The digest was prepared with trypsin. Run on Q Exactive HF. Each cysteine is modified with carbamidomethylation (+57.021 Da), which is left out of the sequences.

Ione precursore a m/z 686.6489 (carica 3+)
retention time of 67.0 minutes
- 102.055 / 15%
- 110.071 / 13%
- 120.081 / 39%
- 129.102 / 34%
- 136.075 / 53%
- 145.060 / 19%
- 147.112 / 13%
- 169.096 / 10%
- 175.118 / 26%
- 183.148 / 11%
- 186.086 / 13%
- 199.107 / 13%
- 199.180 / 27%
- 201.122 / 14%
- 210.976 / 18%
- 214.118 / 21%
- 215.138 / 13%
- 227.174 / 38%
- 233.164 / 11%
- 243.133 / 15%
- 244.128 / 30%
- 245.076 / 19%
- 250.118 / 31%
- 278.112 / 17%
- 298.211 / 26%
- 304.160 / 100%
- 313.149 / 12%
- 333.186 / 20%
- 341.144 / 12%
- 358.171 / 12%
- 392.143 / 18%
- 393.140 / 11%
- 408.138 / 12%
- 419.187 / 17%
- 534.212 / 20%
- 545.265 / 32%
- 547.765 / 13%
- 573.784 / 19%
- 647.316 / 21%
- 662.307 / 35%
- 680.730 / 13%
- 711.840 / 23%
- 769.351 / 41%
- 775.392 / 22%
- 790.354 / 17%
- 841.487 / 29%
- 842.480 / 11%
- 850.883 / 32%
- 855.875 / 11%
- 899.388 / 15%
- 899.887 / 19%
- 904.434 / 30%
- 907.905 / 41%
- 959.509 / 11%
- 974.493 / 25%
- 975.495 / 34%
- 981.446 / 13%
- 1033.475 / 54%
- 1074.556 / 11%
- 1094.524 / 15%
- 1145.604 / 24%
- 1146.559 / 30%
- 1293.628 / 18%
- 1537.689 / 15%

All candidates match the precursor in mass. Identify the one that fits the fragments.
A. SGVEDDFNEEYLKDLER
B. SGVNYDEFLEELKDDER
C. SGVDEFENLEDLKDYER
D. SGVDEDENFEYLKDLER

Option B, SGVNYDEFLEELKDDER.

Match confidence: 99%
Ion assignments:
304.160,y2
1033.475,y8
136.075,immonium Y
907.905,y14(2+)
769.351,y12(2+)
120.081,immonium F
662.307,y5
850.883,y13(2+)
250.118,int NY-CO
244.128,b3
904.434,y7
1146.559,y9
175.118,y1
711.840,y11(2+)
775.392,y6
214.118,int VN
647.316,y10(2+)
534.212,y4
573.784,y9(2+)
899.887,y14-NH3(2+) M+1
245.076,int DE
145.060,b2
392.143,int DEF
1293.628,y10
419.187,y3
278.112,int NY
102.055,immonium E
1537.689,y12
243.133,int LE
899.388,y14-NH3(2+)
215.138,int LE-CO
341.144,b4-NH3
358.171,b4
408.138,int YDE
393.140,int NYD